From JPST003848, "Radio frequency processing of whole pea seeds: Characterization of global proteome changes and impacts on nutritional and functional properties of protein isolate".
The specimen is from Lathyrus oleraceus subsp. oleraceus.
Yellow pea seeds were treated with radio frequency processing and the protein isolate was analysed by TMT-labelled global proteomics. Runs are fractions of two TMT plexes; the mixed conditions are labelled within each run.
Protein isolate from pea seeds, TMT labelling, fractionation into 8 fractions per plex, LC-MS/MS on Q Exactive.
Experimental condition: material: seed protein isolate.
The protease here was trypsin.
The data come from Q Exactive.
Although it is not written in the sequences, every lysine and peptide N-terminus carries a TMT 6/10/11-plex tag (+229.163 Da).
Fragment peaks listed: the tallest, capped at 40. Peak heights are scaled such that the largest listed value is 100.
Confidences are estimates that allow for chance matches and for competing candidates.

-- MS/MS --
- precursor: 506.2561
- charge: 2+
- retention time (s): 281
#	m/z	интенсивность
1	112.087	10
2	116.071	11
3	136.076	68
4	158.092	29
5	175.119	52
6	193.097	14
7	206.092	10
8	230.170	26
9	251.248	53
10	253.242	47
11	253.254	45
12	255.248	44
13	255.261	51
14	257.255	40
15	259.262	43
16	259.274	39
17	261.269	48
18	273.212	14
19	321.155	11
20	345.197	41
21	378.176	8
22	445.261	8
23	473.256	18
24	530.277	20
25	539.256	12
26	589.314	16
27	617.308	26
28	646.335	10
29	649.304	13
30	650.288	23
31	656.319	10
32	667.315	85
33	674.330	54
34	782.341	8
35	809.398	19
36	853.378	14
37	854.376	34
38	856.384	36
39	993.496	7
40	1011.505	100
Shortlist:
1) DQGSGYR | 99%
PTMs: only the fixed ones
Error: -0.8 ppm
Explained intensity: 52%
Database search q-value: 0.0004
Protein: Uncharacterized protein (KIW84_033019, A0A9D4XZJ5)
Protein positions: 253-259
Order not fixed by the main ion series: none
Annotated peaks:
  1011.505 precursor
  667.315 y(6)
  136.076 imm. Y
  674.330 b(5)
  175.119 y(1)
  345.197 b(1)
  158.092 y(1)-NH3
  230.170 tag ion
  617.308 b(4)
  650.288 y(6)-NH3
  530.277 b(3)
  473.256 b(2)
  589.314 a(4)
  649.304 y(6)-H2O
  539.256 y(5)
  321.155 y(2)-NH3
  656.319 b(5)-H2O
  112.087 imm. R-NH3
  646.335 a(5)
  445.261 a(2)
  378.176 y(3)-NH3